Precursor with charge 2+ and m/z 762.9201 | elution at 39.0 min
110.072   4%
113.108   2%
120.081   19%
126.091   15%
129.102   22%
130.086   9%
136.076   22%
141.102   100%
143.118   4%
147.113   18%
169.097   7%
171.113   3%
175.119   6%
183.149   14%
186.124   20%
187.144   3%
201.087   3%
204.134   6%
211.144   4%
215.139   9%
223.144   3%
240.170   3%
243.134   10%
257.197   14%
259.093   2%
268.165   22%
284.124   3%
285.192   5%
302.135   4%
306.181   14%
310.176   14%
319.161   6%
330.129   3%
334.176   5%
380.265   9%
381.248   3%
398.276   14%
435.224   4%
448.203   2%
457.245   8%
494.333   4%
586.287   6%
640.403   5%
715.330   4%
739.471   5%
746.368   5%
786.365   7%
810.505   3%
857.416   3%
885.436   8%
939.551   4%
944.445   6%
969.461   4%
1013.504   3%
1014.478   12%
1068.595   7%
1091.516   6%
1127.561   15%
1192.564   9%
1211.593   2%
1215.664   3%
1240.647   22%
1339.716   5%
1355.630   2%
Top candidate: (+57.02)-KVILEVAEEFYK 60% or K(+57.02)VILEVAEEFYK 30%
Localization is not certain.
Observed mass: 1523.826 Da
Fragment assignments, taking the likeliest candidate:
120.081 → immonium F
129.102 → y(1)-18
130.086 → y(1)-17
136.076 → immonium Y
143.118 → VA-28 internal
147.113 → y(1)
171.113 → VA internal
186.124 → b(1)
201.087 → AE internal
215.139 → LE-28 internal
243.134 → LE internal
257.197 → a(2)
259.093 → EE internal
268.165 → b(2)-17
285.192 → b(2)
310.176 → y(2)
330.129 → AEE internal
380.265 → b(3)-18
381.248 → b(3)-17
398.276 → b(3)
457.245 → y(3)
494.333 → b(4)-17
586.287 → y(4)
640.403 → b(5)
715.330 → y(5)
739.471 → b(6)
786.365 → y(6)
810.505 → b(7)
885.436 → y(7)
939.551 → b(8)
1014.478 → y(8)
1068.595 → b(9)
1127.561 → y(9)
1215.664 → b(10)
1240.647 → y(10)
1339.716 → y(11)

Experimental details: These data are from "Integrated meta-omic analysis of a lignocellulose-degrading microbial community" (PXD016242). Protein cleavage by trypsin. These are HCD spectra acquired on Q Exactive.